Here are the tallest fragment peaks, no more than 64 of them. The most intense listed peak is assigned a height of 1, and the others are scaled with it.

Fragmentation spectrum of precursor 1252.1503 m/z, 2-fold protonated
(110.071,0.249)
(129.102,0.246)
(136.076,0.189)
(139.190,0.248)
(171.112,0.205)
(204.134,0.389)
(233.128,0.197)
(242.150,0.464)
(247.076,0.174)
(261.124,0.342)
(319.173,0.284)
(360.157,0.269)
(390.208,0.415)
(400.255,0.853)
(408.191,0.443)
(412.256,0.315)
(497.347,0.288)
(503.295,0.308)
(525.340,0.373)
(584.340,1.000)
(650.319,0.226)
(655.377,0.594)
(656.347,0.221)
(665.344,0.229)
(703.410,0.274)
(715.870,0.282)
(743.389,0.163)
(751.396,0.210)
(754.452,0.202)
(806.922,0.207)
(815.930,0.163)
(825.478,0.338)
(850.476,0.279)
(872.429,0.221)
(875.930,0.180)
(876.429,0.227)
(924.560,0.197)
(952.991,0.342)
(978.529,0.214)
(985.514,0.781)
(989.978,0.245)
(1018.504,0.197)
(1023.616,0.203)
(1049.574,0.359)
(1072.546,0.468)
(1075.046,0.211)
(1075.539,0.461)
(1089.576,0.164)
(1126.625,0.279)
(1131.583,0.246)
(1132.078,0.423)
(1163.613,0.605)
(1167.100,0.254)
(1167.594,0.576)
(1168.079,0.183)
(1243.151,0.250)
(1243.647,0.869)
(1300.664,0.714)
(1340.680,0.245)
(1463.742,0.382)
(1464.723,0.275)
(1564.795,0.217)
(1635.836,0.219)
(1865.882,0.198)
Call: GIALGLLDDATYHNAQFSLLAGSR
P(correct): 0.99
Mods: none
Matched intensity: 51%
Backbone bonds with an ion: 19 of 23
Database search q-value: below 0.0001
Protein: Putative PAS/PAC sensor protein (Amuc_1516, B2ULF0)
Protein positions: 446-469
Organism: Akkermansia muciniphila
Ions assigned:
y3 +GSR	319.173
y4 +A	390.208
y5 +L	503.295
y7 +SL	703.410
y8 +F	850.476
y9 +Q	978.529
y10 +A	1049.574
y11 +N	1163.613
y12 +H	1300.664
y13 +Y	1463.742
y14 +T	1564.795
y15 +A	1635.836
y16^2+ +D	875.930
y17 +D	1865.882
y18^2+ +L	989.978
y20^2+ +GL	1075.046
y21^2+ +L	1131.583
y22^2+ +A	1167.100
b2 +GI	171.112
b3 +A	242.150
b5 +LG	412.256
b6 +L	525.340
b13	1340.680
a6	497.347
prec-H2O^2+	1243.151
prec-NH3^2+	1243.647
immonium H	110.071
immonium Y	136.076
y16^2+ isotope	876.429
y20^2+ isotope	1075.539
y21^2+ isotope	1132.078
y22^2+ isotope	1167.594

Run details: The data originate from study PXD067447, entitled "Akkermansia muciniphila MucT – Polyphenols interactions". Sample source (organism): Akkermansia muciniphila ATCC BAA-835. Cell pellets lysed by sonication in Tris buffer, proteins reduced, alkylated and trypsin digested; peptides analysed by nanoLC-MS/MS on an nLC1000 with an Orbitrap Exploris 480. Enzyme used for proteolysis: trypsin. Instrument: Orbitrap Exploris 480 (fragmentation by HCD).